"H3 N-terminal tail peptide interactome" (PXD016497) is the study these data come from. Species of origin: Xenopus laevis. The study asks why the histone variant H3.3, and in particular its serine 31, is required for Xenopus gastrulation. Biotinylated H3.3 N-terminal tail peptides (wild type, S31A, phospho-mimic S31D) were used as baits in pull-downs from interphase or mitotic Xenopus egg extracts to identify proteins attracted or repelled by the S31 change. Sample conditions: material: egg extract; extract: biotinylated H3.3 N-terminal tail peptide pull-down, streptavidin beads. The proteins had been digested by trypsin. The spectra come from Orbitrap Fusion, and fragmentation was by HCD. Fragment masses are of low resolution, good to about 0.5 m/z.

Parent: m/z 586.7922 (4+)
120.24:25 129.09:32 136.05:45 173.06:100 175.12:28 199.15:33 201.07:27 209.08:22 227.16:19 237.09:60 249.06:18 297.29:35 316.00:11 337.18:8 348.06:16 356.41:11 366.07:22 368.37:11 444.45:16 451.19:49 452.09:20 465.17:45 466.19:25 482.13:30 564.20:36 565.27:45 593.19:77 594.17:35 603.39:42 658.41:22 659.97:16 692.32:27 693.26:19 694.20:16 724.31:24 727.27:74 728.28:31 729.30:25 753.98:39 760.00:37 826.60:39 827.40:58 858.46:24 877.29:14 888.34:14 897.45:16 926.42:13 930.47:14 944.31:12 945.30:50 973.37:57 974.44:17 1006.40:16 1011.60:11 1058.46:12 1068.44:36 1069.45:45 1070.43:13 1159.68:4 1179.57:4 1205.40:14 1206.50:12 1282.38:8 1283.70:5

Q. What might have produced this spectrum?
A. HVEVQVFGDQHGNAVYLFER
Chance of being right: 0.99

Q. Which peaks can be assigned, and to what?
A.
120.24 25 ?
129.09 32 ?
136.05 45 imm Y
173.06 100 ?
175.12 28 y1
199.15 33 ?
201.07 27 ?
209.08 22 a2
227.16 19 ?
237.09 60 b2
249.06 18 ?
297.29 35 b5 2+
316.00 11 ?
337.18 8 ?
348.06 16 b3-H2O
356.41 11 ?
366.07 22 b3
368.37 11 ?
444.45 16 ?
451.19 49 y3
452.09 20 y3 isotope
465.17 45 b4
466.19 25 ?
482.13 30 ?
564.20 36 y4
565.27 45 ?
593.19 77 b5
594.17 35 b5 isotope
603.39 42 y10 2+
658.41 22 b12-H2O 2+ or y11-H2O 2+
659.97 16 ?
692.32 27 b6
693.26 19 ?
694.20 16 ?
724.31 24 b13 2+
727.27 74 y5
728.28 31 y5 isotope
729.30 25 ?
753.98 39 ?
760.00 37 b14 2+
826.60 39 y14 2+ or y6
827.40 58 ?
858.46 24 ?
877.29 14 ?
888.34 14 ?
897.45 16 y7
926.42 13 ?
930.47 14 ?
944.31 12 ?
945.30 50 ?
973.37 57 ?
974.44 17 ?
1006.40 16 ?
1011.60 11 ?
1058.46 12 ?
1068.44 36 y9
1069.45 45 ?
1070.43 13 ?
1159.68 4 ?
1179.57 4 ?
1205.40 14 y10
1206.50 12 y10 isotope
1282.38 8 ?
1283.70 5 ?

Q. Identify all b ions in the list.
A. b2, b3, b4, b5, b6, b13 and b14.

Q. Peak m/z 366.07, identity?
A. The peak at m/z 366.07 is the ion b3, which here means the first 3 residues (HVE), charge 1+.

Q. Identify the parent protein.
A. Methylcrotonoyl-CoA carboxylase subunit alpha, mitochondrial (mccc1.S, Q6GMB7), residues 249 to 268; number of other genes with the same peptide: 1.

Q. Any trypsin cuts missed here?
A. Count: 0.